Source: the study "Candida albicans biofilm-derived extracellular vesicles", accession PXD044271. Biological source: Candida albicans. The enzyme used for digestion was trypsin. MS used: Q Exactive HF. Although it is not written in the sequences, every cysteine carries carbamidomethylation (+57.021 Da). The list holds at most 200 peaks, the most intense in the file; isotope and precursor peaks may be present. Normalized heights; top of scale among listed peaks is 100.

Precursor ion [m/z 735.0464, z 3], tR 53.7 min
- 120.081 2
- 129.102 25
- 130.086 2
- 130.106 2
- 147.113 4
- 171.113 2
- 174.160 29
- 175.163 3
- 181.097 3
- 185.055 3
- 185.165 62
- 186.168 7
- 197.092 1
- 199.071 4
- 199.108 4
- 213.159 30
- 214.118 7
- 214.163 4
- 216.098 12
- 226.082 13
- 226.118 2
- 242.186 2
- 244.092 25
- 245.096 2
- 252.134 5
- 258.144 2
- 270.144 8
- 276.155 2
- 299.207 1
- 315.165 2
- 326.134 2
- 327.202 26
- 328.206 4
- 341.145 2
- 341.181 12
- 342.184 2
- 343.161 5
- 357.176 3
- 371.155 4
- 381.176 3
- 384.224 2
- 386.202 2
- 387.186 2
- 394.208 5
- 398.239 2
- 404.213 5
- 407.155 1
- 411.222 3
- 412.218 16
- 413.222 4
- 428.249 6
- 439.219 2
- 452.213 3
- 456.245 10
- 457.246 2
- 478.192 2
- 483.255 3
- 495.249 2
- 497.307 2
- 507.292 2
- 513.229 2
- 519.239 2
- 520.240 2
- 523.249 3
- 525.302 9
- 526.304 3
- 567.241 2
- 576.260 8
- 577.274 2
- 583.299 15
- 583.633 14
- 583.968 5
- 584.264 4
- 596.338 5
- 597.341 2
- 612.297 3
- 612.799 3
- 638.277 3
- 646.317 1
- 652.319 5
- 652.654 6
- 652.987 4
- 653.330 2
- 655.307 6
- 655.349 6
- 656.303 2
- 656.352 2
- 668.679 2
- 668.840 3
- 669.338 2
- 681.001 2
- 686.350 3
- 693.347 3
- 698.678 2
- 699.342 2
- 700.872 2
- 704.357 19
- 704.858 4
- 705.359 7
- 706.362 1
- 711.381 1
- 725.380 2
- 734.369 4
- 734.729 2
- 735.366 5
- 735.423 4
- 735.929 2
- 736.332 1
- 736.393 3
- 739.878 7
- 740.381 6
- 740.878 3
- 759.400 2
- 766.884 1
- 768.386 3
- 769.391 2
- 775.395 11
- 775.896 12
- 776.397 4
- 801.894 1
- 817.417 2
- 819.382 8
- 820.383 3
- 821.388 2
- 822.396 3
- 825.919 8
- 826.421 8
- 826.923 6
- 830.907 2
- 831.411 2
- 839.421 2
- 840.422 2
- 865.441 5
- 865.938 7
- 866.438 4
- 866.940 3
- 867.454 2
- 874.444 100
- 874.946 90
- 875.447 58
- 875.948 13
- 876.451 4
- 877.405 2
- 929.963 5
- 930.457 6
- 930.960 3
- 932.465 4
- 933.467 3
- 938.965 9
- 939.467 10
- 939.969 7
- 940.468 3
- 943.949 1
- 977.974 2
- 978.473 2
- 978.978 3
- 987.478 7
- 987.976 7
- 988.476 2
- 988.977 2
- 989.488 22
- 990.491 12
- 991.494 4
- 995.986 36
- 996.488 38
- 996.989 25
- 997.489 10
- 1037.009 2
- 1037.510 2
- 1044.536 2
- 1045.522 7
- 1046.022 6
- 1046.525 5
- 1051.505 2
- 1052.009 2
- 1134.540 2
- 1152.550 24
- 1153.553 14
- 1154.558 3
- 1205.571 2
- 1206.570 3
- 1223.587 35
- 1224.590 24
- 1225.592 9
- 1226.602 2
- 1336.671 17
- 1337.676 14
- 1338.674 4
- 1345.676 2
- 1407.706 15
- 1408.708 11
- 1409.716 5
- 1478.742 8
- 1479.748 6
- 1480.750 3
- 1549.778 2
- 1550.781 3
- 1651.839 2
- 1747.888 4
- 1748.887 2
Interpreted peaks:
  147.113 y1
  276.155 y2
  404.213 y3
  519.239 y4
  576.260 y5
  704.357 y6
  819.382 y7
  932.465 y8
  989.488 y9
  495.249 y9++
  1152.550 y10
  1223.587 y11
  612.297 y11++
  1336.671 y12
  668.840 y12++
  1407.706 y13
  1478.742 y14
  739.878 y14++
  1549.778 y15
  775.395 y15++
  825.919 y16++
  1747.888 y17
  874.444 y17++
  938.965 y18++
  995.986 y19++
  1045.522 y20++
  213.159 b2
  327.202 b3
  456.245 b4
  725.380 b7
  867.454 b9
  129.102 y1-H2O
  130.086 y1-NH3
  258.144 y2-H2O
  386.202 y3-H2O
  387.186 y3-NH3
  686.350 y6-H2O
  1134.540 y10-H2O
  1205.571 y11-H2O
  1206.570 y11-NH3
  766.884 y15-NH3++
  865.441 y17-H2O++
  865.938 y17-NH3++
  929.963 y18-H2O++
  987.478 y19-NH3++
  1037.009 y20-NH3++
  439.219 b4-NH3
  185.165 a2
  299.207 a3
  428.249 a4
  171.113 internal GL
  181.097 internal PT-H2O
  199.108 internal PT
  214.118 internal VN
  216.098 internal NE-CO
  226.082 internal NE-H2O
  244.092 internal NE
  252.134 internal PTA-H2O
  270.144 internal PTA
  315.165 internal TAAA
  341.145 internal NEP
  341.181 internal PTAA
  343.161 internal VNE
  412.218 internal PTAAA
  525.302 internal PTAAAI
  130.106 y1-H2O isotope
  186.168 a2 isotope
  214.163 b2 isotope
  245.096 internal NE isotope
  328.206 b3 isotope
  342.184 internal PTAA isotope
  413.222 internal PTAAA isotope
  457.246 b4 isotope
  526.304 internal PTAAAI isotope
  612.799 y11++ isotope
  669.338 y12++ isotope
  705.359 y6 isotope
  706.362 y6 2nd isotope
  740.381 y14++ isotope
  740.878 y14++ 2nd isotope
  775.896 y15++ isotope
  776.397 y15++ 2nd isotope
  820.383 y7 isotope
  821.388 y7 2nd isotope
  826.421 y16++ isotope
  826.923 y16++ 2nd isotope
  866.438 y17-NH3++ isotope
  866.940 y17-NH3++ 2nd isotope
  874.946 y17++ isotope
  875.447 y17++ 2nd isotope
  875.948 y17++ 3rd isotope
  930.457 y18-H2O++ isotope
  930.960 y18-H2O++ 2nd isotope
  933.467 y8 isotope
  939.467 y18++ isotope
  939.969 y18++ 2nd isotope
  940.468 y18++ 3rd isotope
  987.976 y19-NH3++ isotope
  988.476 y19-NH3++ 2nd isotope
  988.977 y19-NH3++ 3rd isotope
  990.491 y9 isotope
  991.494 y9 2nd isotope
  996.488 y19++ isotope
  996.989 y19++ 2nd isotope
  997.489 y19++ 3rd isotope
  1037.510 y20-NH3++ isotope
  1046.022 y20++ isotope
  1046.525 y20++ 2nd isotope
  1153.553 y10 isotope
  1154.558 y10 2nd isotope
  1224.590 y11 isotope
  1225.592 y11 2nd isotope
  1226.602 y11 3rd isotope
  1337.676 y12 isotope
  1338.674 y12 2nd isotope
  1408.708 y13 isotope
  1409.716 y13 2nd isotope
  1479.748 y14 isotope
  1480.750 y14 2nd isotope
  1550.781 y15 isotope
  1748.887 y17 isotope
Sequence: IVNEPTAAAIAYGLDKGDQEK
Match confidence: 0.99
Molecular formula: C96H155N25O34 | Monoisotopic mass: 2202.1168 Da | Precursor error: +0.2 ppm | Matched intensity: 82% | Cleavages seen: 20 of 20 | Species: Candida albicans | Observed mass: 2202.117 Da | Stretches of unproven order: none